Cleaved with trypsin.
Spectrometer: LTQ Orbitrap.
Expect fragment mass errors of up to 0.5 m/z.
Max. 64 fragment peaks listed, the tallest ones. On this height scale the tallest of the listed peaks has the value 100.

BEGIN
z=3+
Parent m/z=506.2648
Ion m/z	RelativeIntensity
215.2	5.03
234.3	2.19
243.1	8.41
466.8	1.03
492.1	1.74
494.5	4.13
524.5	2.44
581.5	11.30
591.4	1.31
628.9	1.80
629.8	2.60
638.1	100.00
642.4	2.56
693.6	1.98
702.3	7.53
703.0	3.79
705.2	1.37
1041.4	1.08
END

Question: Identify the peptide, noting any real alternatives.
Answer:
1. LELNDKVNVEESK, 99%

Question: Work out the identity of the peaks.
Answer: y2 at 234.3 | y4 at 492.1 | y6 at 705.2 | y9^2+ at 524.5 | y10^2+ at 581.5 | y11^2+ at 638.1 | y12^2+ at 702.3 | b2 at 243.1 | b11^2+ at 642.4 | a2 at 215.2

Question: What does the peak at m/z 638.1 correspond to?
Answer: That peak, m/z 638.1, is y11^2+: the last 11 residues (LNDKVNVEESK), charge 2+.

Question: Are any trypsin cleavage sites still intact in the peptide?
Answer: 1 found, after K6.